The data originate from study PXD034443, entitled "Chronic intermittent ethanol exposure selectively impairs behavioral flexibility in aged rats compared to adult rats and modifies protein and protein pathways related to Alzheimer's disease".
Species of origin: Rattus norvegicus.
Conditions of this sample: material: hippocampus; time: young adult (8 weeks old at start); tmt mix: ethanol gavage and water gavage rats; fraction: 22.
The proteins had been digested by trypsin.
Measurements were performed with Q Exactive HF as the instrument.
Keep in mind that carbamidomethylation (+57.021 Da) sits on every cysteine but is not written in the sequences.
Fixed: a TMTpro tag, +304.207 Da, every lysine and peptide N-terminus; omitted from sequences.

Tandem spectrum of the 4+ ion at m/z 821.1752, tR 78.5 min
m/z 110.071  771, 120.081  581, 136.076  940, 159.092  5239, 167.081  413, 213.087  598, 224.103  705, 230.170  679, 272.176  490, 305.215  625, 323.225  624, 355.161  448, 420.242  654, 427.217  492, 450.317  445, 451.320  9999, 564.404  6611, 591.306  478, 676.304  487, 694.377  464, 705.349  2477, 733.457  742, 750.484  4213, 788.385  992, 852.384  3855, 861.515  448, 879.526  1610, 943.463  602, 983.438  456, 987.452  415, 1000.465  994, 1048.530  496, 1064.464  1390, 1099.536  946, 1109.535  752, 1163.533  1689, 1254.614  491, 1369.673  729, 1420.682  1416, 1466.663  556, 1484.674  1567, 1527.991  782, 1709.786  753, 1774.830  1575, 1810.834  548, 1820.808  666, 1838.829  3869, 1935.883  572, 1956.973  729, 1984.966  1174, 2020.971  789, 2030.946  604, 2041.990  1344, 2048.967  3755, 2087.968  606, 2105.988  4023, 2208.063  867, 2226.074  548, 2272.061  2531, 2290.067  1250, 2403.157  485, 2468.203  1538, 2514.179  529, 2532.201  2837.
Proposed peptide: DNGNM[Oxidation]PDVPSHPQEPLGPSLEWLK (0.50); alternatively DNGNM[Oxidation]PDVPSHPQEPLGPSLEWIK (0.50)
Measured neutral mass: 3280.672 Da
Fragment assignments for the first candidate:
110.07	imm. H
159.09	imm. W
213.09	PD internal
305.22	whole tag
355.16	PQE internal
420.24	b1
427.22	PSLE internal
451.32	y1
564.40	y2
591.31	b3
676.30	PSHPQE internal
705.35	b4
733.46	y3-NH3
750.48	y3
788.39	b5-CH4SO
852.38	b5
861.52	y4-H2O
879.53	y4
1000.47	b7-CH4SO
1064.46	b7
1099.54	b8-CH4SO
1163.53	b8
1420.68	b11-CH4SO
1466.66	b11-H2O
1484.67	b11
1709.79	b13
1774.83	b14-CH4SO
1810.83	a14
1820.81	b14-H2O
1838.83	b14
1935.88	b15
1984.97	b16-CH4SO
2020.97	a16
2030.95	b16-H2O
2041.99	b17-CH4SO
2048.97	b16
2087.97	b17-H2O
2105.99	b17
2226.07	b19-CH4SO
2272.06	b19-H2O
2290.07	b19
2403.16	b20
2468.20	b21-CH4SO
2514.18	b21-H2O
2532.20	b21